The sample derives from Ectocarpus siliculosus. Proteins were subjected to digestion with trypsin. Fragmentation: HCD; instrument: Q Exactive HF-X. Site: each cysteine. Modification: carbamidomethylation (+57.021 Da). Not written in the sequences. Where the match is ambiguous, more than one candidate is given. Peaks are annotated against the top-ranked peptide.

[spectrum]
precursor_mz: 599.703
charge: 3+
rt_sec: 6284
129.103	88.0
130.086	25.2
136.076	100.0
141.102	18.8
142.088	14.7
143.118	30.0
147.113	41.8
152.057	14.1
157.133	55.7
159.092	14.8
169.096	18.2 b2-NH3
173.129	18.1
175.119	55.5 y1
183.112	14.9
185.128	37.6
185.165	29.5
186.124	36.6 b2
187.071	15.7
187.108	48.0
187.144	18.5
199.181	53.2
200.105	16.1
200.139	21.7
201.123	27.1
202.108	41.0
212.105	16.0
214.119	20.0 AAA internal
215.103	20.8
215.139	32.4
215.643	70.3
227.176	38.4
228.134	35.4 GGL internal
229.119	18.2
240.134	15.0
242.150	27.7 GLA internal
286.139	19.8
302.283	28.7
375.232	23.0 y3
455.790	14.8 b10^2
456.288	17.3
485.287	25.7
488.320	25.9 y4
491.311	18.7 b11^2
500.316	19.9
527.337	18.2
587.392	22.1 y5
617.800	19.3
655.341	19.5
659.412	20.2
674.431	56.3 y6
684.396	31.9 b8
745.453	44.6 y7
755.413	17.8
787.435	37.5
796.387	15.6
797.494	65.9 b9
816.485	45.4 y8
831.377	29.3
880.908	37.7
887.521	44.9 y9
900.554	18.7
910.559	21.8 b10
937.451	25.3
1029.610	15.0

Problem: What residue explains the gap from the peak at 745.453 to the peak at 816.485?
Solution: The distance between the peaks is 71.032, which fits the residue mass of alanine (A), 71.037.

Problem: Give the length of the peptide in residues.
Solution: Number of residues: 19.

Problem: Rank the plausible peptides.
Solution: KGGLAVSALLAAASVLLSR, probability 0.99

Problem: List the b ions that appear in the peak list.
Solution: b2, b8, b9, b10 and b11.

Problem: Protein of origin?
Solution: Rieske (2Fe-2S) domain-containing protein (Esi_0120_0020, D7FIF7), residues 216 to 234.

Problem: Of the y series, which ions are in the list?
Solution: y1, y3, y4, y5, y6, y7, y8 and y9.